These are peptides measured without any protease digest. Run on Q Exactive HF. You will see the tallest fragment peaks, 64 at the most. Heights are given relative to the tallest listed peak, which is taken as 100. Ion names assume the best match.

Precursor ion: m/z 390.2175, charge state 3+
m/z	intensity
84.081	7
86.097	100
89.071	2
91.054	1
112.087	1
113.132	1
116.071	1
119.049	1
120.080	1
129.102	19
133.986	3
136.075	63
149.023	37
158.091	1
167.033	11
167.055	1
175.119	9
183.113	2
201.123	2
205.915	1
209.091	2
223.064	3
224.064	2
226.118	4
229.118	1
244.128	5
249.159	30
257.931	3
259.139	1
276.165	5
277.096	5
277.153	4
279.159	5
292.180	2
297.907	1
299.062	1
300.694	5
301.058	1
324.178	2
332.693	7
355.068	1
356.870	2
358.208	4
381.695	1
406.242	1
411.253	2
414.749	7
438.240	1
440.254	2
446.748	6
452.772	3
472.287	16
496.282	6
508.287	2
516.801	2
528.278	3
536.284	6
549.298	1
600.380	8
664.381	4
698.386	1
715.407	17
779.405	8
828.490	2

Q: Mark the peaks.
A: 175.12 is y(1) +R, 276.17 is y(2) +T, 536.28 is y(4) +M[Oxidation]I, 664.38 is y(5) +K, 332.69 is y(5)++, 779.41 is y(6) +D, 446.75 is y(7)++ +L, 528.28 is y(8)++ +Y, 277.15 is b(2) +IY, 158.09 is y(1)-NH3, 472.29 is y(4)-CH4SO, 600.38 is y(5)-CH4SO, 300.69 is y(5)-CH4SO++, 324.18 is y(5)-NH3++, 715.41 is y(6)-CH4SO, 828.49 is y(7)-CH4SO, 414.75 is y(7)-CH4SO++, 496.28 is y(8)-CH4SO++, 381.70 is b(6)-H2O++, 438.24 is b(7)-H2O++, 249.16 is a(2), 201.12 is int LD-CO, 229.12 is int LD, 244.13 is int DK, 84.08 is K-NH3 immonium, 86.10 is L/I immonium, 112.09 is R-NH3 immonium, 136.08 is Y immonium

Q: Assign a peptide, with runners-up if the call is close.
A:
* IYLDKM[Oxidation]ITR 99%

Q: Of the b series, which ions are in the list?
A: b2.

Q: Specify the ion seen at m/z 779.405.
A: The peak at m/z 779.405 comes from y(6), that is, the last 6 residues (DKMITR), charge 1+.